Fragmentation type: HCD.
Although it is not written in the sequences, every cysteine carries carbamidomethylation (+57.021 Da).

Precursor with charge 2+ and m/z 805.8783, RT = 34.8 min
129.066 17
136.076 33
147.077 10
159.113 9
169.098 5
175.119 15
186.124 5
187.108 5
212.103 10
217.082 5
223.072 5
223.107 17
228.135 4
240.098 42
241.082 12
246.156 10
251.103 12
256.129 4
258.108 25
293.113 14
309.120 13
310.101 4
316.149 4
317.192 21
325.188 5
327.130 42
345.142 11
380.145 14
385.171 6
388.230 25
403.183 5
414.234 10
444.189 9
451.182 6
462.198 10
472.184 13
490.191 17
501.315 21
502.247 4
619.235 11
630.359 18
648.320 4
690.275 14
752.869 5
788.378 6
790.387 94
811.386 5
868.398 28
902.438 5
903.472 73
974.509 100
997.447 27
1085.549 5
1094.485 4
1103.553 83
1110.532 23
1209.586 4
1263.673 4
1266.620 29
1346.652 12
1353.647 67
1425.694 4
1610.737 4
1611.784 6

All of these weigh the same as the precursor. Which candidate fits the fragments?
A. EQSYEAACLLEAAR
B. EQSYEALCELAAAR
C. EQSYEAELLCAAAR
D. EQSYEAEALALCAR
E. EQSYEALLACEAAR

Best fit: B

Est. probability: 0.99
Fragment assignments: {"175.12": "y1", "246.16": "y2", "317.19": "y3", "388.23": "y4", "501.32": "y5", "630.36": "y6", "790.39": "y7", "903.47": "y8", "974.51": "y9", "1103.55": "y10", "1266.62": "y11", "1353.65": "y12", "258.11": "b2", "345.14": "b3", "1085.55": "y10-H2O", "240.10": "b2-H2O", "241.08": "b2-NH3", "327.13": "b3-H2O", "490.19": "b4-H2O", "619.24": "b5-H2O", "690.28": "b6-H2O", "223.11": "internal SY-CO", "251.10": "internal SY", "293.11": "internal YE", "380.15": "internal SYE", "451.18": "internal SYEA", "136.08": "imm Y"}
Probable second peptide in the scan: SVSEVIEGYEIACR, 2+, precursor 806.39. Ions: b2 187.11, b4 403.18, b5 502.25, y7 868.40, y8 997.45, y9 1110.53, y10 1209.59